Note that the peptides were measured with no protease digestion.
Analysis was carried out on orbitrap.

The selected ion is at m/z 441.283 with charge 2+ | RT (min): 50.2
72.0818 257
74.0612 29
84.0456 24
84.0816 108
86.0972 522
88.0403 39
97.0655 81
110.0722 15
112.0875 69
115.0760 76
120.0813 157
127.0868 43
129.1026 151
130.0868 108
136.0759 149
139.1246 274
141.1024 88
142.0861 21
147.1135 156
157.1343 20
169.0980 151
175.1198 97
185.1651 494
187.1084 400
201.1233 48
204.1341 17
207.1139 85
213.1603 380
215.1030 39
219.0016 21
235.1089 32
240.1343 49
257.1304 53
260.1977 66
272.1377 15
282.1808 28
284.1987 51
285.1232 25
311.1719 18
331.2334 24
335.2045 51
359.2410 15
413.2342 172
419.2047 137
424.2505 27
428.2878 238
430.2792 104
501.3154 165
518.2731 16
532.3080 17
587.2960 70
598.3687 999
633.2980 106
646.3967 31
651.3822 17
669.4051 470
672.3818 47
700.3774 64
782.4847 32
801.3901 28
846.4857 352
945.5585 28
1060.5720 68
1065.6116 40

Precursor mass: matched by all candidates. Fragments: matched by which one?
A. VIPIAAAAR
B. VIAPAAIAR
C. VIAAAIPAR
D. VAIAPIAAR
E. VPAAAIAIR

It's B: VIAPAAIAR. b and y ion matches: 5 for A, 10 for B, 7 for C, 5 for D and 3 for E.

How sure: 0.99
Peak annotations: {"72.0818": "immonium V", "86.0972": "immonium L/I", "112.0875": "immonium R-NH3", "141.1024": "internal-AP-CO", "169.0980": "internal-AP", "175.1198": "y1", "185.1651": "a2", "213.1603": "b2", "240.1343": "internal-APA", "282.1808": "internal-IAP", "284.1987": "b3", "311.1719": "internal-APAA", "335.2045": "y7²⁺", "359.2410": "y3", "430.2792": "y4", "501.3154": "y5", "598.3687": "y6", "669.4051": "y7", "782.4847": "y8"}